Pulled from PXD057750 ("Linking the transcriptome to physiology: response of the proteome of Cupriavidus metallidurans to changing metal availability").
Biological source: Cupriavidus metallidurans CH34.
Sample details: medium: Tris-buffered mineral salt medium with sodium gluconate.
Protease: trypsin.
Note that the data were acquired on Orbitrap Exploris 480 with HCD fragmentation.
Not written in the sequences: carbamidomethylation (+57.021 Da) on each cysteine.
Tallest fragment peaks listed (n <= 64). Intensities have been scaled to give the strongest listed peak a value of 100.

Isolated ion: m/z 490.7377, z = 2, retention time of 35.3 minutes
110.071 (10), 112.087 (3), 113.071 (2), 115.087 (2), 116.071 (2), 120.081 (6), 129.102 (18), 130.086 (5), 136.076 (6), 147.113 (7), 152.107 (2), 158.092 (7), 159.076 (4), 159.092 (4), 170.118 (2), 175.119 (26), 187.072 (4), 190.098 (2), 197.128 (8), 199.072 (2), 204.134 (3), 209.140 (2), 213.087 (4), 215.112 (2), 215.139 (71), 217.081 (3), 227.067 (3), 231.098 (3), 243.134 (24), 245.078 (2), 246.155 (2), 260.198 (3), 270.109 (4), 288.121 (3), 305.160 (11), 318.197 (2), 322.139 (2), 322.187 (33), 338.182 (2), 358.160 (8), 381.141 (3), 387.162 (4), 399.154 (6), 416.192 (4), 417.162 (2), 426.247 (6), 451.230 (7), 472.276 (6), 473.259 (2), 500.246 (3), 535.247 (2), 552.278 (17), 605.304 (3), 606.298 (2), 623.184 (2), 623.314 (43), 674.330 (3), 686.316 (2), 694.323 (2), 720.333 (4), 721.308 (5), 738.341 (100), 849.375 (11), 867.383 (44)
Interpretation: LEDATEFR, probability 99%
PTMs: none
Molecular formula: C42H65N11O16
Error: -0.2 ppm
Intensity explained: 77%
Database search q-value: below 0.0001
Source protein: Riboflavin biosynthesis protein RibD (ribD, Q1LJW5)
Residues: 344-351
Neutral mass: 979.461 Da
Order taken from the database: none
What each peak is: y1 = 175.119; y2 = 322.187; y3 = 451.230; y4 = 552.278; y5 = 623.314; y6 = 738.341; y7 = 867.383; b2 = 243.134; b3 = 358.160; y1-17 = 158.092; y2-17 = 305.160; y4-17 = 535.247; y5-18 = 605.304; y6-18 = 720.333; y6-17 = 721.308; y7-18 = 849.375; a2 = 215.139; int(DA-28) = 159.076; int(DA) = 187.072; int(TE-18) = 213.087; int(ED-28) = 217.081; int(ED-18) = 227.067; int(TE) = 231.098; int(ED) = 245.078; int(DAT-18) = 270.109; int(DAT) = 288.121; int(EDAT) = 417.162; immonium R-17 = 112.087; immonium F = 120.081